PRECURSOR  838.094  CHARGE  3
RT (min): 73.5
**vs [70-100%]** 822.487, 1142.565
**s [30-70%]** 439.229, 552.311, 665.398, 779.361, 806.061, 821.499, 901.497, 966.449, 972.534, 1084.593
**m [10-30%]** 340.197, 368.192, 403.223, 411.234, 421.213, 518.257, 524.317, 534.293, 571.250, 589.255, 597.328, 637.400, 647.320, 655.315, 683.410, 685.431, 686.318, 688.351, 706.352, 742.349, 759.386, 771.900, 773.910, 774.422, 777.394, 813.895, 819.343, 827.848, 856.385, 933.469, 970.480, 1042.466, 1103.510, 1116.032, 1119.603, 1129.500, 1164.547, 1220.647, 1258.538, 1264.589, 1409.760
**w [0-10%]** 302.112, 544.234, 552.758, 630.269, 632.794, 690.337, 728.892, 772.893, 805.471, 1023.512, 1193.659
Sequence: ELLVRDEDVQVLHGFDSVENAK, possible
Observed mass: 2511.260 Da
Annotated peaks:
mz,ion
966.449,y9
1103.510,y10
771.900,y14++
970.480,b8
1409.760,b12
773.910,b13++
933.469,b16++

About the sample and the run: The sample was digested using trypsin. Mass spectrometer: LTQ Orbitrap Velos. Fragmentation method: CID.